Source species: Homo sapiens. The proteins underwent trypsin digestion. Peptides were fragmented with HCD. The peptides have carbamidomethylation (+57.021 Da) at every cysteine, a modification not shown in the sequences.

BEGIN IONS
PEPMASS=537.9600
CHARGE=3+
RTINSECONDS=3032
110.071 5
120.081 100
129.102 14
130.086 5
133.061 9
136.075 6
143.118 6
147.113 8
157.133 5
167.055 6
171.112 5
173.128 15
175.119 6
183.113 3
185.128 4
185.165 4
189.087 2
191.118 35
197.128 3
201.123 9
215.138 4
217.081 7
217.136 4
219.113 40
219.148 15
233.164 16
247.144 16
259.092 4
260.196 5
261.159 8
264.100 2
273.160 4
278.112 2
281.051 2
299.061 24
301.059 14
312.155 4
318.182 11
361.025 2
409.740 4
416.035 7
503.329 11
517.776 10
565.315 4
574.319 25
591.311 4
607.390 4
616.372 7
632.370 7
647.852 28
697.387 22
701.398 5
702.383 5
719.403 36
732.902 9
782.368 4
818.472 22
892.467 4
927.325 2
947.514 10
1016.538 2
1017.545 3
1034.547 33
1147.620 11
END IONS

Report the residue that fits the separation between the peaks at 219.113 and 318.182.
The gap comes to 99.069. The residue that fits is valine (V), residue mass 99.068.

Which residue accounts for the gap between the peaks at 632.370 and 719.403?
Gap 87.033: serine (S), residue mass 87.032.

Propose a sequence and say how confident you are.
FAVFLSEVSESRLK
Match probability: 0.99

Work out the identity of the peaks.
120.081 -> immonium F | 129.102 -> y1-H2O | 130.086 -> y1-NH3 | 143.118 -> internal AV-CO | 147.113 -> y1 | 171.112 -> internal AV | 173.128 -> internal LS-CO | 183.113 -> internal LS-H2O | 189.087 -> internal SE-CO | 191.118 -> a2 | 201.123 -> internal LS | 217.081 -> internal SE | 219.113 -> b2 | 219.148 -> internal VF-CO | 233.164 -> internal FL-CO | 247.144 -> internal VF | 260.196 -> y2 | 261.159 -> internal FL | 318.182 -> b3 | 409.740 -> y7++ | 503.329 -> y4 | 517.776 -> y9++ | 565.315 -> y10-H2O++ | 574.319 -> y10++ | 632.370 -> y5 | 647.852 -> y11++ | 697.387 -> y12++ | 701.398 -> y6-H2O | 702.383 -> y6-NH3 | 719.403 -> y6 | 732.902 -> y13++ | 818.472 -> y7 | 947.514 -> y8 | 1016.538 -> y9-H2O | 1034.547 -> y9 | 1147.620 -> y10

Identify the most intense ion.
Ion: immonium F. m/z: 120.081. Corresponds to the immonium ion of phenylalanine.

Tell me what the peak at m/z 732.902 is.
That peak, m/z 732.902, is y13++: the last 13 residues (AVFLSEVSESRLK), charge 2+.

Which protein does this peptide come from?
Volume-regulated anion channel subunit LRRC8E (LRRC8E, Q6NSJ5), residues 381 to 394.